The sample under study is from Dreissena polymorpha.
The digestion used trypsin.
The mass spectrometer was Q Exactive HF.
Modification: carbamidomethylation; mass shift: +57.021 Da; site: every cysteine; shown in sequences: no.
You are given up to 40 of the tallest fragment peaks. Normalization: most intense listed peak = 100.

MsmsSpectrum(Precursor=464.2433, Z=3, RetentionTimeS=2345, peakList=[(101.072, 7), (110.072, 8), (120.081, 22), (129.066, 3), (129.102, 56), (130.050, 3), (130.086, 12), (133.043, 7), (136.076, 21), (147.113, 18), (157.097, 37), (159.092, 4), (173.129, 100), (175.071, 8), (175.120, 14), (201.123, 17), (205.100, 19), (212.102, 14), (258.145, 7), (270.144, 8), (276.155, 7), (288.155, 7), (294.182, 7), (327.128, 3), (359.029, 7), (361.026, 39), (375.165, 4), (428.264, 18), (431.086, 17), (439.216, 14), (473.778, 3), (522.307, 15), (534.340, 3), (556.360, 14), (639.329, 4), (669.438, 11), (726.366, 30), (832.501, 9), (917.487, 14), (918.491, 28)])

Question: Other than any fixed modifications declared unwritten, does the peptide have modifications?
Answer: No, nothing to report.

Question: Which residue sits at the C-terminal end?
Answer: Arginine, i.e. R.

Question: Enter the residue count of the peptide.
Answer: Length: 12 residues.

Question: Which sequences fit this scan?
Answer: TMDPNYIKPVGR
P(correct): 99%
Other contenders: none found

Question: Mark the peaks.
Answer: 136.076 -> imm(Y) | 205.100 -> a2 | 428.264 -> y4 | 522.307 -> y9++ | 556.360 -> y5 | 175.120 -> y1 | 669.438 -> y6 | 832.501 -> y7 | 473.778 -> y8++

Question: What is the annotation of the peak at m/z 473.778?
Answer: At m/z 473.778: y8++, corresponding to the last 8 residues (NYIKPVGR), charge 2+.

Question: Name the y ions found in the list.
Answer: y1, y4, y5, y6, y7, y8 and y9.

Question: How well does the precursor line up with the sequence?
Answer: The theoretical m/z is 464.2431, which gives an error of +0.4 ppm.

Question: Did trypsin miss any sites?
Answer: No missed sites.